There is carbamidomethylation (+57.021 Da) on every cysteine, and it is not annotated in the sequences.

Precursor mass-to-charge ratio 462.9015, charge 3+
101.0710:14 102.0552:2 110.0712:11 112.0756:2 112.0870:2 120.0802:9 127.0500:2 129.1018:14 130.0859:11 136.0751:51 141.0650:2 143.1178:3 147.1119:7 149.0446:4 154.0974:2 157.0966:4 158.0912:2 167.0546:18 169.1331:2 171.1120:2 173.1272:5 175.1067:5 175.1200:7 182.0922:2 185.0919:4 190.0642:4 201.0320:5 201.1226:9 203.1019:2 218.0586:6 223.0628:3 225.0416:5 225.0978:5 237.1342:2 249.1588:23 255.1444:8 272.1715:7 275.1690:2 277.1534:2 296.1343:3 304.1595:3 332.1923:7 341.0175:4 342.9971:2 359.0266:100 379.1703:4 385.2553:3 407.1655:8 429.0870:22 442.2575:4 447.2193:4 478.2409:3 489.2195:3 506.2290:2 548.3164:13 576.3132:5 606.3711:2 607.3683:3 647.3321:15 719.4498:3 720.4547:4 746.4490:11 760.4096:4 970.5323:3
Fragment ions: Imm-Q (101.0710), Imm-H (110.0712), Imm-R-NH3 (112.0870), Imm-Y (136.0751), y1-NH3 (158.0912), y1 (175.1200), a2 (190.0642), b2 (218.0586), y2-NH3 (255.1444), y2 (272.1715), internal ASH (296.1343), y3 (385.2553), y7++ (442.2575), y4 (548.3164), y10-H2O++ (576.3132), y6 (746.4490), y8 (970.5323)
Proposed peptide: GCQASHVVYLPR, 99%
Mods: only the fixed ones
Molecular formula: C60H95N19O17S
Share of listed intensity explained: 30%
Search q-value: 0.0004
Taxon: Nitrospira moscoviensis
Measured neutral mass: 1385.683 Da

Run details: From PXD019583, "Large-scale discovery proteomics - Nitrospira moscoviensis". Derived from Nitrospira moscoviensis. Recorded for this sample: run type: fraction series; strain: M-1; genome: NZ_CP011801.1; material: cells; medium: NOB mineral salts medium with nitrite; setting: membrane bioreactor, steady state; extract: soluble protein fraction, high pH reversed-phase fractionated; fraction: high pH fraction 3. Cleaved with trypsin. Mass spectrometer used: Q Exactive.